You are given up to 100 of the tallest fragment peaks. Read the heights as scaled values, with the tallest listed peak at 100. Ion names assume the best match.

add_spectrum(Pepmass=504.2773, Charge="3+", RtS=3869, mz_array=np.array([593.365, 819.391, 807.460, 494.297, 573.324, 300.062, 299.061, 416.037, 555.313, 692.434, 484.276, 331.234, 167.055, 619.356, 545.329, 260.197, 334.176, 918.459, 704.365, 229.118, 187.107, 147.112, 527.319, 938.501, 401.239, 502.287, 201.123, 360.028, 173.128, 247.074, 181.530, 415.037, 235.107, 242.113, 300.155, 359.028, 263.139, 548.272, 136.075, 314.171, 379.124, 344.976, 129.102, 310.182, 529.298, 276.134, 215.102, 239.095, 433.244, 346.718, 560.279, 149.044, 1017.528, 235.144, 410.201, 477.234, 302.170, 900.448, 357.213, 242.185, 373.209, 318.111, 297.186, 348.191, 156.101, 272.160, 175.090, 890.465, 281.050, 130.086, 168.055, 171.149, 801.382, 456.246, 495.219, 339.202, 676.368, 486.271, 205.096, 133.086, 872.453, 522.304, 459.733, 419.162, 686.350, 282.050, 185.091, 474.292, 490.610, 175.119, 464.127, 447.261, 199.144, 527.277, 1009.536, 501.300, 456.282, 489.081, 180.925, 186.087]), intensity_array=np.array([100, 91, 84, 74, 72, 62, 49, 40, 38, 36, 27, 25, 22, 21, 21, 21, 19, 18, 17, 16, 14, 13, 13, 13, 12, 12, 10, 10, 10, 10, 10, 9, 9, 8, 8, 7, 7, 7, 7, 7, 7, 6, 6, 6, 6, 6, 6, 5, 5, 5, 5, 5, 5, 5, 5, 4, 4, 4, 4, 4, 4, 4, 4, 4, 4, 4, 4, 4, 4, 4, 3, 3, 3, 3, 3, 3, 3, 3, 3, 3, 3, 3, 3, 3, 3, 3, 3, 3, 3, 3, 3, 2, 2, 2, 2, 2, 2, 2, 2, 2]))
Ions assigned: 147.112 is y(1) +K | 260.197 is y(2) +L | 331.234 is y(3) +A | 494.297 is y(4) +Y | 593.365 is y(5) +V | 297.186 is y(5)^2 | 692.434 is y(6) +V | 346.718 is y(6)^2 | 807.460 is y(7) +D | 938.501 is y(8) +M | 1009.536 is y(9) +A | 302.170 is b(2) +K[Lactyl]T | 401.239 is b(3) +V | 201.123 is b(3)^2 | 502.287 is b(4) +T | 573.324 is b(5) +A | 704.365 is b(6) +M | 819.391 is b(7) +D | 410.201 is b(7)^2 | 918.459 is b(8) +V | 459.733 is b(8)^2 | 1017.528 is b(9) +V | 129.102 is y(1)-H2O | 130.086 is y(1)-NH3 | 242.185 is y(2)-H2O | 484.276 is b(4)-H2O | 555.313 is b(5)-H2O | 686.350 is b(6)-H2O | 801.382 is b(7)-H2O | 900.448 is b(8)-H2O | 173.128 is a(1) | 474.292 is a(4) | 545.329 is a(5) | 676.368 is a(6) | 890.465 is a(8) | 171.149 is internal VV-CO | 187.107 is internal DV-CO | 199.144 is internal VV | 215.102 is internal DV | 235.107 is internal YA | 235.144 is internal VY-CO | 247.074 is internal MD | 263.139 is internal VY | 272.160 is internal VTA | 314.171 is internal DVV | 318.111 is internal AMD | 334.176 is internal VYA | 348.191 is internal YAL | 373.209 is internal TVTA | 419.162 is internal TAMD | 433.244 is internal VVYA | 447.261 is internal VYAL | 477.234 is internal DVVY | 136.075 is Y immonium
Best match: K[Lactyl]TVTAMDVVYALK
Conf.: 35%
Not ruled out: none found
Measured neutral mass: 1509.810 Da

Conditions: The sample originates from Homo sapiens. Conditions of this sample: strain: JVM2; material: nuclear protein extract; genotype: BioID2 only (control); treatment: doxycycline 0.1 ug/mL and biotin 50 uM; time: 24 h; extract: streptavidin pull-down of biotinylated proteins. enzyme=trypsin. Instrument used: Orbitrap Fusion Lumos. Fragmentation used: HCD.